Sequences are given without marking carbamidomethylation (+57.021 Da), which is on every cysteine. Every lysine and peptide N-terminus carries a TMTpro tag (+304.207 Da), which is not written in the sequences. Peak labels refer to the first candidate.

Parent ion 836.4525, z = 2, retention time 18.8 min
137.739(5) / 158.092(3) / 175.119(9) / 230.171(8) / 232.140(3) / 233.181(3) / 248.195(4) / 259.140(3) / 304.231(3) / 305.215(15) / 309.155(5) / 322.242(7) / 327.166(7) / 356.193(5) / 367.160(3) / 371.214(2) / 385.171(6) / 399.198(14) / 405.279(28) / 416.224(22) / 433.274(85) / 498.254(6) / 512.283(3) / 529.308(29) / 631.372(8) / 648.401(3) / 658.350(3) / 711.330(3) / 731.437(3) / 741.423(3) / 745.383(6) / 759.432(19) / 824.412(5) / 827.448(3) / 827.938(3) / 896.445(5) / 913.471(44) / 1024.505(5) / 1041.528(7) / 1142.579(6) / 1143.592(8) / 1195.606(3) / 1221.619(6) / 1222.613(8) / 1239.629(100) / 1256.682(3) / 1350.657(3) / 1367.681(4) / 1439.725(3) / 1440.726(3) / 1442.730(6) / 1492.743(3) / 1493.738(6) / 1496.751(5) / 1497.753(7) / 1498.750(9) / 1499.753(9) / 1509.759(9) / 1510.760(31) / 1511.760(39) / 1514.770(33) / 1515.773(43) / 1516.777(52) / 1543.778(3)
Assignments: y1-NH3 158.092, y1 175.119, y2 232.140, tag ion 305.215, internal PTQ-H2O 309.155, internal PTQ 327.166, internal PASE 385.171, y4-NH3 399.198, a1 405.279, y4 416.224, b1 433.274, internal PASEL 498.254, y5-NH3 512.283, y5 529.308, b3 631.372, y6 658.350, a4 731.437, b4-H2O 741.423, y7 745.383, b4 759.432, p-H2O²⁺ 827.448, p-NH3²⁺ 827.938, y9-NH3 896.445, y9 913.471, y10-NH3 1024.505, y10 1041.528, y11 1142.579, b8 1143.592, y12-H2O 1221.619, y12-NH3 1222.613, y12 1239.629, b9 1256.682
ID: QPTQPASELPSGR (high)
Formula: C65[13C]7H119N19[15N]2O24 | Monoisotopic mass: 1670.8912 Da | Mass error: -0.5 ppm | Bonds covered: 10 of 12 | Protein's organism: Homo sapiens | Neutral mass: 1670.890 Da | Order taken from the database: P5-A6, P10-S11

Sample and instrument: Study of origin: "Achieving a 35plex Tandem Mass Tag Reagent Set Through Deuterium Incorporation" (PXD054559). Taxonomy: Homo sapiens. Sample details: material: cells. Digested with trypsin. Fragmentation was carried out by HCD.